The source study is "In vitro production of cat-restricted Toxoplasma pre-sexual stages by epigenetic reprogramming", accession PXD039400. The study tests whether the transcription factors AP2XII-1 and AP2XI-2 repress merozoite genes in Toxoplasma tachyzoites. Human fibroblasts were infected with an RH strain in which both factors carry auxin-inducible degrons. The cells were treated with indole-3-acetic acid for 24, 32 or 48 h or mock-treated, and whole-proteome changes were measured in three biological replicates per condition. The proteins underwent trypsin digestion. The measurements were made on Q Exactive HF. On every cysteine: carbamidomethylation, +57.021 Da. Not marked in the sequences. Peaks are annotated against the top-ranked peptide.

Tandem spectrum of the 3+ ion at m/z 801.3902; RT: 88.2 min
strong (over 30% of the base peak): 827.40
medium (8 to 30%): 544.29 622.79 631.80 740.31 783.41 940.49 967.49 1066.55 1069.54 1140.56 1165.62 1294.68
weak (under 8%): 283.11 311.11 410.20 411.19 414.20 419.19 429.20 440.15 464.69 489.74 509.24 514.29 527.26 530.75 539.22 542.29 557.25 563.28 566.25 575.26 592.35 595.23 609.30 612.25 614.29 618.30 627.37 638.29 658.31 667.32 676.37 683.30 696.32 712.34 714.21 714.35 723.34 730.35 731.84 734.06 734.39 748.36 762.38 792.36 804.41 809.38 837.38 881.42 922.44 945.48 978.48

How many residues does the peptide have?
The peptide is 25 residues long.

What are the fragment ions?
int. PPTN 410.20
y9²⁺ 414.20
b9²⁺ 419.19
b11-H2O²⁺ 509.24
y6-NH3 527.26
y6 544.29
b12-H2O²⁺ 566.25
b12²⁺ 575.26
b6-NH3 595.23
b6 612.25
b13-H2O²⁺ 622.79
b13²⁺ 631.80
b14-H2O²⁺ 658.31
b14²⁺ 667.32
b7 683.30
y8-H2O 712.34
b15-NH3²⁺ 723.34
y8 730.35
b15²⁺ 731.84
b8 740.31
y16²⁺ 783.41
y9-H2O 809.38
y9 827.40
b9 837.38
y10 940.49
b20²⁺ 978.48
y11 1069.54
y12 1140.56

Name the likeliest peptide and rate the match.
QGHSMAAGPPTNLAEIPGEPAGSGR, 0.99

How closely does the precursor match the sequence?
Against the calculated m/z of 801.3888, the error is +1.8 ppm.

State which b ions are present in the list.
b6, b7, b8, b9, b12, b13, b14, b15 and b20.

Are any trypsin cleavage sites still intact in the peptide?
No, none.